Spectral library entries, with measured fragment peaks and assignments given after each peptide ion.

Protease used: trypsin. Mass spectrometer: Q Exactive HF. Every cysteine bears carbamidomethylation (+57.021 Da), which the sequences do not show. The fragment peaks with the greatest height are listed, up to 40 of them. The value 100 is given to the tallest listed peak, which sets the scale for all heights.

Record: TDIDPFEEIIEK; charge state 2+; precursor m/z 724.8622
101.071 10
120.081 53 [immonium F]
129.102 33 [y1-H2O]
136.076 43
147.113 24 [y1]
171.076 23
189.087 37 [a2]
199.180 14 [int. II-CO]
201.123 24 [int. DI-CO]
217.082 100 [b2]
227.175 7 [int. II]
229.118 22 [int. DI]
243.134 6 [int. EI]
245.128 9 [int. PF]
258.144 9 [y2-H2O]
276.155 9 [y2]
283.143 7
302.170 5 [a3]
312.156 4 [b3-H2O]
330.166 11 [b3]
344.145 8 [int. DID]
374.170 11 [int. PFE]
389.238 11 [y3]
445.193 16 [b4]
502.768 37 [y8++]
546.297 4
588.304 5
616.297 18 [int. PFEEI]
631.366 9 [y5]
729.383 8 [int. PFEEII]
731.324 10
760.408 12 [y6]
844.406 6
858.421 6
907.474 11 [y7]
911.426 4
994.532 3
1004.529 64 [y8]
1119.557 26 [y9]
1232.641 7 [y10]
Est. probability: 99%

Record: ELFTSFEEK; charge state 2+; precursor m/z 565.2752
84.081 20 [immonium K-NH3]
86.097 100 [immonium L/I]
101.071 8
102.055 9 [a1]
120.081 76 [immonium F]
129.102 31 [y1-H2O]
136.076 35
143.118 8
147.113 16 [y1]
175.119 7
185.165 7
197.128 12
201.123 9
215.139 25 [a2]
221.128 5 [int. FT-CO]
229.119 4
233.165 5
243.134 9 [b2]
249.123 5 [int. FT]
258.144 6 [y2-H2O]
276.155 6 [y2]
288.202 3
301.187 1
372.191 2 [b3-H2O]
387.186 3 [y3-H2O]
405.197 1 [y3]
552.265 4 [y4]
639.297 8 [y5]
718.391 1
740.345 9 [y6]
887.414 7 [y7]
Est. probability: 99%

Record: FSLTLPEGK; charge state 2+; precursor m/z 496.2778
70.066 17 [immonium P]
72.081 34
84.081 11 [immonium K-NH3]
86.097 100 [immonium L/I]
120.081 100 [immonium F]
129.102 18 [y1-H2O]
136.076 11
143.118 10
147.113 9 [y1]
171.113 9
175.119 7
187.144 8
204.134 16 [y2]
207.113 28 [a2]
227.102 5 [int. PE]
234.144 2
235.108 15 [b2]
249.160 2
270.181 2
284.124 3 [int. PEG]
302.171 2 [int. SLT]
315.166 2 [y3-H2O]
330.181 3 [b3-H2O]
333.176 2 [y3]
347.229 1
397.244 2
412.218 3 [y4-H2O]
430.229 41 [y4]
525.304 2 [y5-H2O]
543.313 7 [y5]
581.797 1
582.300 2
623.340 2
644.361 10 [y6]
655.331 2
722.406 2
757.445 7 [y7]
821.474 1
826.462 1 [y8-H2O]
844.479 5 [y8]
Est. probability: 99%

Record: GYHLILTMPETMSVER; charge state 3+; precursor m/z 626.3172
129.102 84
136.076 100 [immonium Y]
147.113 38
159.092 22
171.113 21
173.128 54
175.119 58 [y1]
183.149 19
185.165 22
187.144 25 [int. LT-CO]
199.180 24
200.139 33
201.123 44
207.113 19
215.139 24 [int. LT]
227.103 37 [int. PE]
233.164 14
240.097 15
254.150 10
260.197 14
284.123 9
294.180 6
313.114 16
328.150 13 [int. PET]
358.151 22 [b3]
465.721 15 [y8-H2O++]
471.236 15 [b4]
474.727 31 [y8++]
490.261 22 [y4]
584.320 17 [b5]
621.302 21 [y5]
703.366 15
717.423 10
722.349 43 [y6]
780.442 12 [b7-H2O]
799.454 11
833.375 8 [y7-H2O]
844.460 11
851.394 21 [y7]
948.445 52 [y8]
Est. probability: 99%

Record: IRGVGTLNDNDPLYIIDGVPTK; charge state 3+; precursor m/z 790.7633
169.134 13 [int. VP-CO]
171.113 16
175.119 17
183.149 32 [int. PL-CO]
197.128 26 [int. VP]
200.139 13 [int. LN-CO]
201.123 14
211.144 27 [int. PL]
227.175 11 [int. II]
228.134 19 [int. LN]
248.160 12 [y2]
249.159 20 [int. LY-CO]
260.197 13
277.154 9 [int. LY]
327.202 8 [y3-H2O]
345.213 100 [y3]
374.208 18 [int. PLY]
501.303 24 [y5]
569.289 11 [b11-H2O++]
578.289 15 [b11++]
584.351 17 [b6]
608.354 14 [y11++]
616.330 22 [y6]
643.391 12
697.434 21 [b7]
729.413 38 [y7]
842.498 39 [y8]
855.404 9
926.508 16 [b9]
1005.564 40 [y9]
1042.490 9
1118.642 9 [y10]
1138.560 14
1155.575 72 [b11]
1198.593 9
1215.701 29 [y11]
1285.773 11
1348.678 8 [b13-NH3]
1365.718 8 [b13]
1366.708 9
Est. probability: 99%

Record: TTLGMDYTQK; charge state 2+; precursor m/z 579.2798
84.081 29 [immonium K-NH3]
86.097 100 [immonium L/I]
101.071 13 [immonium Q]
120.081 16
129.102 41 [y1-H2O]
136.076 37 [immonium Y]
147.113 19 [y1]
157.097 10
175.108 28 [a2]
185.092 16 [b2-H2O]
187.144 20 [int. TL-CO]
203.102 22 [b2]
215.139 6 [int. TL]
226.155 4
240.134 4
244.092 5
251.102 6
258.145 7 [y2-NH3]
275.171 5 [y2]
288.203 1
298.176 7 [b3-H2O]
304.096 2 [int. GMD]
321.176 3
343.161 1
359.028 1
376.218 8 [y3]
475.002 1
521.271 1 [y4-H2O]
539.283 6 [y4]
548.259 1
614.288 4
640.824 1
654.310 6 [y5]
710.387 1
785.344 5 [y6]
842.371 22 [y7]
900.516 1
901.516 1
955.454 13 [y8]
1028.567 1
Est. probability: 99%